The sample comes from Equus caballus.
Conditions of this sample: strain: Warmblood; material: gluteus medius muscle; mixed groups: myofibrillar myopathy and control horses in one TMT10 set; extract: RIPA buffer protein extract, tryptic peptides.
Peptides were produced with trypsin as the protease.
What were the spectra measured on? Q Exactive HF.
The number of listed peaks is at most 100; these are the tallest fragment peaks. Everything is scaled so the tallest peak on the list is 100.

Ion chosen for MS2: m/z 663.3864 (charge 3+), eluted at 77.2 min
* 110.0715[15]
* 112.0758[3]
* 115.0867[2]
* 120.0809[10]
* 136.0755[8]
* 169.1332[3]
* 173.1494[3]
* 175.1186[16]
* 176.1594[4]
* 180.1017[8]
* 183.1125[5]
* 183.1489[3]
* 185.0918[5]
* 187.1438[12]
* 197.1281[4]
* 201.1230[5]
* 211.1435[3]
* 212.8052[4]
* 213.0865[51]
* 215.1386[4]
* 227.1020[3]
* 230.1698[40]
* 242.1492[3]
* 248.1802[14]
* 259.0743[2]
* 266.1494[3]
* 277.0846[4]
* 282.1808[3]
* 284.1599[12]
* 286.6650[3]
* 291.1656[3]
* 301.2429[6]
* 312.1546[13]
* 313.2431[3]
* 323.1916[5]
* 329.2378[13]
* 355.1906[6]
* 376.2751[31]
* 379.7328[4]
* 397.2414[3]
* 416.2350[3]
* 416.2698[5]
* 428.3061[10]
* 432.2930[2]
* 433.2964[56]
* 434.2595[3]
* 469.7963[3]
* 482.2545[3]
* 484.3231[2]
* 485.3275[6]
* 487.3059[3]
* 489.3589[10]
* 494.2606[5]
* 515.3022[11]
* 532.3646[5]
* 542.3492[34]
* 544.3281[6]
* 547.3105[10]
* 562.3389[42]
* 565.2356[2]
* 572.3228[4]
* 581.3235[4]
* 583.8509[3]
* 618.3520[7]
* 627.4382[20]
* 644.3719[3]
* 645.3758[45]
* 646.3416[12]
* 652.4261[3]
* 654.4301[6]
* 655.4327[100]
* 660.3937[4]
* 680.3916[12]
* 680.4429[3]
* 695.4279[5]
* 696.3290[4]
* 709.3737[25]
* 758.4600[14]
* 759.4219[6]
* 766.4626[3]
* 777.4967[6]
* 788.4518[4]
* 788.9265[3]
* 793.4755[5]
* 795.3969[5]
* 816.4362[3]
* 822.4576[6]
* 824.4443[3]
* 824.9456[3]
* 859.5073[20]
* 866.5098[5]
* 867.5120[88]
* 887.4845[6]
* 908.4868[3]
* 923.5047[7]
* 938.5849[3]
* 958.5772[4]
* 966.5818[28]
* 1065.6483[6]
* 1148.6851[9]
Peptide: (+229.16)-VVGGLPDVVTIM(+15.99)EGK(+229.16)
P(correct): 99%
Elemental formula: C83[13C]8H156N18[15N]2O26S
Calculated mass: 1987.1429 Da
Mass error: -2.8 ppm
Share of listed intensity explained: 70%
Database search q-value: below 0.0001
Protein: Myomesin 2 (MYOM2, F7AS17)
Location: 1372-1386
Taxon: Equus caballus
Neutral mass: 1987.137 Da
Order taken from the database: P6-D7
Interpreted peaks:
183.1125  VT-18 internal
183.1489  LP-28 internal
185.0918  PD-28 internal
187.1438  TI-28 internal
197.1281  TI-18 internal
201.1230  VT internal
211.1435  LP internal
213.0865  PD internal
215.1386  TI internal
230.1698  tag ion
259.0743  M(+15.99)E-18 internal
277.0846  M(+15.99)E internal
301.2429  a1
312.1546  PDV internal
323.1916  y4-64^2
329.2378  b1
355.1906  y4^2
376.2751  y1
416.2698  y2-17
428.3061  b2
433.2964  y2
485.3275  b3
542.3492  b4
544.3281  y3-18
562.3389  y3
627.4382  a5
645.3758  y4-64
655.4327  b5
709.3737  y4
758.4600  y5-64
822.4576  y5
859.5073  y6-64
867.5120  b7
923.5047  y6
938.5849  a8
958.5772  y7-64
966.5818  b8
1065.6483  b9
1148.6851  b10-18